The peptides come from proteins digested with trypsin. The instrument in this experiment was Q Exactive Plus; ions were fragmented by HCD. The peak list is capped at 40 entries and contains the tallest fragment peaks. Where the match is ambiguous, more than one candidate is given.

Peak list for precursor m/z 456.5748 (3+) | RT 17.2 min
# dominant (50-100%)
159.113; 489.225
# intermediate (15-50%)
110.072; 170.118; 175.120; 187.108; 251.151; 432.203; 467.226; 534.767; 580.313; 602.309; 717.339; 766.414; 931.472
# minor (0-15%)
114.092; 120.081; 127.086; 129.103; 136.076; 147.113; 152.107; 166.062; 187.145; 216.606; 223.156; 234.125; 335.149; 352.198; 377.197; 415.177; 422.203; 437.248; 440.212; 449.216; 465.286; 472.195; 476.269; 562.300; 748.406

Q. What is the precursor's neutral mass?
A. (m/z − 1.00728) × 3 = 1366.703 Da.

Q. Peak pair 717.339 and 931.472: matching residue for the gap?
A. The residue mass of lysine (K) with hydroxyisobutyrylation is 214.132, which matches the gap of 214.133.

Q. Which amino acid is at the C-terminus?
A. Arginine (R)

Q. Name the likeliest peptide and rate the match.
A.
* SVLHK[+86.0368]DIGPC[+57.0215]R - high

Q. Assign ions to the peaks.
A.
- y1, 175.120
- y2, 335.149
- y3, 432.203
- y3^2, 216.606
- y4, 489.225
- y5, 602.309
- y6, 717.339
- y7, 931.472
- y8^2, 534.767
- b2, 187.108
- b4, 437.248
- b6, 766.414
- y3-17, 415.177
- y4-17, 472.195
- b6-18, 748.406
- a2, 159.113
- int. LH-28, 223.156
- int. LH, 251.151
- int. HK[+86.0368], 352.198
- int. LHK[+86.0368], 465.286
- int. HK[+86.0368]D, 467.226
- int. LHK[+86.0368]D, 580.313
- imm. H, 110.072

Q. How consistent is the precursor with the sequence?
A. Expected m/z 456.5748; deviation -0.1 ppm.

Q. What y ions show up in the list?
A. y1, y2, y3, y4, y5, y6, y7 and y8.

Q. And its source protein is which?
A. Adhesion G protein-coupled receptor B3 (Adgrb3, Q80ZF8), residues 1198 to 1208; it is shared, with other genes numbering 1.